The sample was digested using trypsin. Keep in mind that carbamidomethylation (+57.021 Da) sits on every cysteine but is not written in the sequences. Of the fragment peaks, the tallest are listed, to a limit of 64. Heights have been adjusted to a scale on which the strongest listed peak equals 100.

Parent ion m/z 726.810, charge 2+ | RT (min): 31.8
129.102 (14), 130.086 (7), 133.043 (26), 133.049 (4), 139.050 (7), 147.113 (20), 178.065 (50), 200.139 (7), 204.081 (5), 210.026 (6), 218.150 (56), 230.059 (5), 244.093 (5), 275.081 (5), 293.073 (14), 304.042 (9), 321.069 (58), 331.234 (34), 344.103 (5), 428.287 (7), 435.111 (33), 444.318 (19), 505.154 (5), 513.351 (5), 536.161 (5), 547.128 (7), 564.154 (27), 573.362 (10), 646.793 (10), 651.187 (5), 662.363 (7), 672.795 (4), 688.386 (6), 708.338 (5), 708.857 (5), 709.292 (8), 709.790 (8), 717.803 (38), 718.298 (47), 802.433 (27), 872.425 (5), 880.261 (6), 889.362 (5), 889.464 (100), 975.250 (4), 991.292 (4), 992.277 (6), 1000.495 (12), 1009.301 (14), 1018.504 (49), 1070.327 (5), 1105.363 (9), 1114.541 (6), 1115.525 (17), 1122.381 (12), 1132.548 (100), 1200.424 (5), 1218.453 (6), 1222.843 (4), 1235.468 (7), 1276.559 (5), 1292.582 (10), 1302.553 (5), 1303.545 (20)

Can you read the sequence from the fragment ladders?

For the precursor at m/z 726.810 in charge state 2+, the neutral mass is 1451.605 Da.

Take water plus a proton (19.018) as the start and read the y series from the C-terminus:
y1 147.113: +128.095 = K
y2 218.150: +71.037 = A
y3 331.234: +113.084 = L/I
y4 444.318: +113.084 = L/I
y5 573.362: +129.044 = E
y6 688.386: +115.024 = D
y7 802.433: +114.047 = N
y8 889.464: +87.031 = S
y9 1018.504: +129.040 = E
y10 1132.548: +114.044 = N
y11 1292.582: +160.034 = C(+57.02)
How far from the last y ion to MH+? 160.03 = C(+57.02)

Start at 1.007 (a proton) and follow the b series from the N-terminus:
b2 321.069: +320.062 = maybe C(+57.02) + C(+57.02)
b3 435.111: +114.042 = N
b4 564.154: +129.043 = E
b5 651.187: +87.033 = S
b7 880.261: +229.074 = a gap that fits D + N (order open)
b8 1009.301: +129.040 = E
b9 1122.381: +113.080 = L/I
b10 1235.468: +113.087 = L/I
Last b -> MH+ - H2O (whole peptide): 199.13 = a gap that fits A + K (order open)

The match is CCNESNDELLAK (calculated mass 1451.602 Da). The masses do not tell L from I, so that choice is not read from the ladders.

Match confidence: 0.99
Explained peaks: y1 at 147.113 | y2 at 218.150 | y3 at 331.234 | y4 at 444.318 | y5 at 573.362 | y6 at 688.386 | y7 at 802.433 | y8 at 889.464 | y9 at 1018.504 | y10 at 1132.548 | y11 at 1292.582 | y11²⁺ at 646.793 | b2 at 321.069 | b3 at 435.111 | b4 at 564.154 | b5 at 651.187 | b7 at 880.261 | b8 at 1009.301 | b9 at 1122.381 | b10 at 1235.468 | y1-H2O at 129.102 | y1-NH3 at 130.086 | y2-H2O at 200.139 | y9-H2O at 1000.495 | y10-H2O at 1114.541 | y10-NH3 at 1115.525 | b4-NH3 at 547.128 | b8-H2O at 991.292 | b8-NH3 at 992.277 | b9-NH3 at 1105.363 | a1 at 133.043 | a2 at 293.073 | a4 at 536.161 | parent-H2O²⁺ at 717.803 | parent-NH3²⁺ at 718.298 | int. NE at 244.093 | int. CN at 275.081